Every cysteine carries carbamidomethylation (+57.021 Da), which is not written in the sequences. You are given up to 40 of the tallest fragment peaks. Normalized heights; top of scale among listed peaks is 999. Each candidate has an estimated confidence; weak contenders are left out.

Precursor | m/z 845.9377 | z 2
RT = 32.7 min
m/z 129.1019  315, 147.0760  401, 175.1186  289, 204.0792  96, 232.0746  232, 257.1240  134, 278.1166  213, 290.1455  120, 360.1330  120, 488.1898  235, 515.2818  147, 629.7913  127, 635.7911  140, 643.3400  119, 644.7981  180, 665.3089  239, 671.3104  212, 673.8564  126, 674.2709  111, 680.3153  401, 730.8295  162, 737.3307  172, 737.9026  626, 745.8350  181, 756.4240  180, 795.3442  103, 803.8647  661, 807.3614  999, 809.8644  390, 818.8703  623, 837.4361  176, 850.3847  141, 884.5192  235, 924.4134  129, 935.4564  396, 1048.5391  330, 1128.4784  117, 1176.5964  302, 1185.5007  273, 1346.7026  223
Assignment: TDKGLQLKPQYEDR
Probability: 99%
Bonds covered: 8 of 13 | Measured neutral mass: 1689.861 Da | Order taken from the database: T1-D2, G4-L5, P9-E12
Labelled peaks: 175.12 = y1+, 290.15 = y2+, 515.28 = b5+, 643.34 = b6+, 673.86 = y11++, 737.90 = y12++, 756.42 = b7+, 807.36 = y6+, 884.52 = b8+, 935.46 = y7+, 1048.54 = y8+, 1176.60 = y9+, 1346.70 = y11+

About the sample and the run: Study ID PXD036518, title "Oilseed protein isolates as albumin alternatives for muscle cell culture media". Sample conditions: organism: Brassica napus; material: rapeseed protein isolate; extract: alkaline extraction, acid precipitation, soluble at pH 7.2, ultrafiltration 3 kDa. The protease here was trypsin. MS2 spectra: HCD, acquired on Orbitrap Exploris 480.